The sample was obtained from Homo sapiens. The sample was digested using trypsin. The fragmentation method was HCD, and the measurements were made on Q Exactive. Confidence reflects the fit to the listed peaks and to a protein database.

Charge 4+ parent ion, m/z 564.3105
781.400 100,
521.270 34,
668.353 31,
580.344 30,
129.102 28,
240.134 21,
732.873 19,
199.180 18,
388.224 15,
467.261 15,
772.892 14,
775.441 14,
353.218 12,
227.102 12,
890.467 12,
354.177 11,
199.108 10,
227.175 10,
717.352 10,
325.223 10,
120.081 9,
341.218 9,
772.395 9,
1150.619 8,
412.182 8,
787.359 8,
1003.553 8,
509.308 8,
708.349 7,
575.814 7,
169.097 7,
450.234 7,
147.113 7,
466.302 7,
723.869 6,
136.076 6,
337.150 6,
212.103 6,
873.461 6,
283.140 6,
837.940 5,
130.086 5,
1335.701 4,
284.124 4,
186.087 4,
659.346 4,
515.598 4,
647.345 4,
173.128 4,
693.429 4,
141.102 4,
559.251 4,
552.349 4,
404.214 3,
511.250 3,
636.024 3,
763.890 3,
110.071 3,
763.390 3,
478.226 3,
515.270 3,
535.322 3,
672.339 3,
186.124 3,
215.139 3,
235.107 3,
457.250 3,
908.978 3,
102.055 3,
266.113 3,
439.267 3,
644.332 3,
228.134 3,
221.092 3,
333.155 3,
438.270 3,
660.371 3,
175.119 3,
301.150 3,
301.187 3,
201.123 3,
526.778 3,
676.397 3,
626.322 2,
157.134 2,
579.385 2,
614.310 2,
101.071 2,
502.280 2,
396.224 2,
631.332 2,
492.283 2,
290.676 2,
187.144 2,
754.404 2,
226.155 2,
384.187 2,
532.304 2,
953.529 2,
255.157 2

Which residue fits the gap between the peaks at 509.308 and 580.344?
Gap of 71.036 observed, consistent with residue mass 71.037 for alanine (A).

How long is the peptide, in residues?
Residue count: 21.

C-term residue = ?
The residue is lysine (K).

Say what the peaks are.
147.113 is y1 +K, 404.214 is y4 +GAE, 532.304 is y5 +K, 775.441 is y7 +SR, 388.224 is y7 2+, 890.467 is y8 +D, 1003.553 is y9 +I, 502.280 is y9 2+, 1150.619 is y10 +F, 575.814 is y10 2+, 1335.701 is y12 +GQ, 668.353 is y12 2+, 732.873 is y13 2+ +E, 781.400 is y14 2+ +P, 521.270 is y14 3+, 837.940 is y15 2+ +I, 873.461 is y16 2+ +A, 908.978 is y17 2+ +A, 227.175 is b2 +IL, 341.218 is b3 +N, 438.270 is b4 +P, 509.308 is b5 +A, 580.344 is b6 +A, 693.429 is b7 +I, 129.102 is y1-H2O, 130.086 is y1-NH3, 631.332 is y11-NH3 2+, 659.346 is y12-H2O 2+, 723.869 is y13-H2O 2+, 772.395 is y14-H2O 2+, 772.892 is y14-NH3 2+, 492.283 is b5-NH3, 676.397 is b7-NH3, 199.180 is a2, 552.349 is a6, 141.102 is PA-CO internal, 169.097 is PA internal, 186.087 is GQ internal, 186.124 is KG internal, 199.108 is PE-CO internal, 212.103 is NP internal, 227.102 is PE internal, 228.134 is LN internal, 240.134 is PAA internal, 266.113 is PEG-H2O internal, 283.140 is NPA internal, 284.124 is PEG internal, 333.155 is GQF internal, 353.218 is PAAI internal, 354.177 is NPAA internal, 396.224 is LNPA internal, 412.182 is PEGQ internal, 559.251 is PEGQF internal, 101.071 is Imm-Q, 102.055 is Imm-E, 120.081 is Imm-F

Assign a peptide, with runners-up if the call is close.
ILNPAAIPEGQFIDSRKGAEK
Assignment confidence: very strong, 99%

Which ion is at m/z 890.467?
m/z 890.467 corresponds to y8, i.e. the last 8 residues (DSRKGAEK), charge 1+.

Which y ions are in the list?
y1, y4, y5, y7, y8, y9, y10, y12, y13, y14, y15, y16 and y17.

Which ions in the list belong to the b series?
b2, b3, b4, b5, b6 and b7.